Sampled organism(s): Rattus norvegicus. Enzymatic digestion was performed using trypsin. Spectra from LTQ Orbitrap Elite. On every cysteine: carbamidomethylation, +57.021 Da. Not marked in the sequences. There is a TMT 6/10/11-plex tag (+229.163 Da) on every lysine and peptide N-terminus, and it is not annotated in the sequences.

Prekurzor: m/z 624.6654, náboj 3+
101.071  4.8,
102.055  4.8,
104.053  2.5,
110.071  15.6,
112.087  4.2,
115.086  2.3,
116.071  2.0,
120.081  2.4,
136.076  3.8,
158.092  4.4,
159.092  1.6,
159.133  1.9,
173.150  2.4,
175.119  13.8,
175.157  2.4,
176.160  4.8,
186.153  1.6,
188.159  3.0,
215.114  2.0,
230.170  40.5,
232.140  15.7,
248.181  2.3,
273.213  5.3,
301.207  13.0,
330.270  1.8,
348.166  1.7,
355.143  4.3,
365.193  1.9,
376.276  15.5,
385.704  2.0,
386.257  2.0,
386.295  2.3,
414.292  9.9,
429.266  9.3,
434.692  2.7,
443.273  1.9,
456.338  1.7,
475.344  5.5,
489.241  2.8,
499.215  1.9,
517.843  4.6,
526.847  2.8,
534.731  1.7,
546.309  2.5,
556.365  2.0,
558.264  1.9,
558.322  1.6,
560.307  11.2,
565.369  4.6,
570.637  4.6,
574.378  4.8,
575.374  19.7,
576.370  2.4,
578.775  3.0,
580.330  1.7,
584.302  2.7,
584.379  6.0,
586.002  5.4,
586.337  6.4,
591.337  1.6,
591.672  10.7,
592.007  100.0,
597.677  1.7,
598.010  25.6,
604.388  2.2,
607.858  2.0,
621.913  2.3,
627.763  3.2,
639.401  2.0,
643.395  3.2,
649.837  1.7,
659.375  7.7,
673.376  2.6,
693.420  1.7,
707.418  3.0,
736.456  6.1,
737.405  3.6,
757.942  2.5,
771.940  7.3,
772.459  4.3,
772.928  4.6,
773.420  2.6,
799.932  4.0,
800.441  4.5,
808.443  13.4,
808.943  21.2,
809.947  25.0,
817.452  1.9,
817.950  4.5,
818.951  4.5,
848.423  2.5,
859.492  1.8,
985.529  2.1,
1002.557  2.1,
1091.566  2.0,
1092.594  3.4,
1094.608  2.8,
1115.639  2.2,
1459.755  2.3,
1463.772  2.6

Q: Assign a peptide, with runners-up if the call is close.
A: {"AQMVLSKS(ph)QEGR": "98%"}

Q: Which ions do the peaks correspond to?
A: 101.071 (imm Q) | 102.055 (imm E) | 104.053 (imm M) | 112.087 (imm R-NH3) | 158.092 (y1-NH3) | 175.119 (y1) | 215.114 (y2-NH3) | 230.170 (tag ion) | 232.140 (y2) | 273.213 (a1) | 301.207 (b1) | 429.266 (b2) | 489.241 (y4) | 558.264 (y5-H3PO4) | 558.322 (y8-H3PO4++) | 560.307 (b3) | 592.007 (p-H3PO4+++) | 607.858 (y9-H3PO4++) | 643.395 (b8-H3PO4++) | 659.375 (b4) | 673.376 (y10-H3PO4++) | 707.418 (b9-H3PO4++) | 737.405 (y11-H3PO4++) | 771.940 (b10-H3PO4++) | 772.459 (b5) | 859.492 (b6) | 1002.557 (y7-H3PO4) | 1115.639 (y8-H3PO4)

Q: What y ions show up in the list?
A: y1, y2 and y4.

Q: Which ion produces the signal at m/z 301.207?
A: m/z 301.207 is labelled b1, which refers to the first residue (A), charge 1+.

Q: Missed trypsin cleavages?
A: missed=1; after K7.

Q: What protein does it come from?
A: Scribble planar cell polarity protein (Scrib, A0ABK0LKA1), residues 1524 to 1535.